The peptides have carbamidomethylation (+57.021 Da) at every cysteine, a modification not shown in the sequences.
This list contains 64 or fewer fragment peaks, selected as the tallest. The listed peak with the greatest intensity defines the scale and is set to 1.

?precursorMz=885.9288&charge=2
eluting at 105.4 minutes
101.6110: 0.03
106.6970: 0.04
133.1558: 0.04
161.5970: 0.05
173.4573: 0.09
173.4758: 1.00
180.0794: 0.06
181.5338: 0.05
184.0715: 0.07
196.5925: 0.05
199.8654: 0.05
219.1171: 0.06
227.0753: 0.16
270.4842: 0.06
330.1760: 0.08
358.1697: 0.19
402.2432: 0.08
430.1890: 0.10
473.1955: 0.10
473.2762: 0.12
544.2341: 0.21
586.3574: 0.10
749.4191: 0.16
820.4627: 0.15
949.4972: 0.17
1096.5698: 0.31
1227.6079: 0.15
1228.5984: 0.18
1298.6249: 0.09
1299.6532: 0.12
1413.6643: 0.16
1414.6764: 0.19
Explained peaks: 227.0753 b2-H2O, 330.1760 a3, 358.1697 b3, 402.2432 y3, 473.1955 b4, 473.2762 y4, 544.2341 b5, 586.3574 y5, 749.4191 y6, 820.4627 y7, 949.4972 y8, 1096.5698 y9, 1227.6079 y10, 1298.6249 y11, 1413.6643 y12, 1414.6764 y12 13C
Putative peptide: [Carbamyl]-SNIDAMFEAYIANLR [probable, 90%]
Mods: carbamylation on the N-terminus | Chemical formula: C77H119N21O25S | Monoisotopic mass: 1769.8407 Da | Backbone bonds with an ion: 10 of 14 | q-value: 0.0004

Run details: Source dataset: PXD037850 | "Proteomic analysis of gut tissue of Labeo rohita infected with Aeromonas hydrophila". Derived from Labeo rohita. Experimental condition: material: intestine tissue; treatment: vehicle (PBS injection); time: 48 hours post infection. Digestion was done with trypsin. Which instrument and fragmentation? Orbitrap Fusion and HCD.